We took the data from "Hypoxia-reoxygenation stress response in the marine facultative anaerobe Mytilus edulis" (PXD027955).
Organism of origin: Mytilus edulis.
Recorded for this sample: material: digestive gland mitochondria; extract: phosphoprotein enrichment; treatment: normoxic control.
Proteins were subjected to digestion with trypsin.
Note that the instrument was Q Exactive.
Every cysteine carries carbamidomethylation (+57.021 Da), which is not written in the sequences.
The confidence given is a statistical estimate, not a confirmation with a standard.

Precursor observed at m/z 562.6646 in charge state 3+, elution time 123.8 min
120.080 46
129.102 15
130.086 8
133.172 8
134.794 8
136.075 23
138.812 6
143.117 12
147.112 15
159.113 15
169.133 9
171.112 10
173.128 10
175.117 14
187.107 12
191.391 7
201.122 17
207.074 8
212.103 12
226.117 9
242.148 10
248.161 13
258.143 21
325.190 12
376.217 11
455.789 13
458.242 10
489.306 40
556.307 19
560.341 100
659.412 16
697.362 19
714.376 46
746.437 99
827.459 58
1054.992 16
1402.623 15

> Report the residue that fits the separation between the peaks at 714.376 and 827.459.
Taking the difference yields 113.083, in agreement with leucine or isoleucine (L/I), residue mass 113.084.

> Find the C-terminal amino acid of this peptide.
K, that is, lysine.

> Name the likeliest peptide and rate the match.
DKVNVASLISVALQTK (near certain, 99%)

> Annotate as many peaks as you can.
129.102 y1-H2O | 130.086 y1-NH3 | 143.117 int(VA-CO) | 147.112 y1 | 159.113 int(SV-CO) | 171.112 int(VA) | 173.128 int(SL-CO) | 187.107 int(SV) | 201.122 int(SL) | 226.117 b2-H2O | 242.148 int(LQ) | 248.161 y2 | 258.143 int(VAS) | 325.190 b3-H2O | 376.217 y3 | 489.306 y4 | 556.307 b5 | 560.341 y5 | 659.412 y6 | 714.376 b7 | 746.437 y7 | 827.459 b8

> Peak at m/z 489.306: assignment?
The identity of the m/z 489.306 peak is y4: the last 4 residues (LQTK), charge 1+.

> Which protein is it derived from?
PLXNA (MEDL_1020, A0A8S3PQ76), residues 966 to 981.

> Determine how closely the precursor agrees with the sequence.
Theoretical m/z = 562.6647, thus error = -0.2 ppm.

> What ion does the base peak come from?
The identity of the m/z 560.341 peak is y5: the last 5 residues (ALQTK), charge 1+.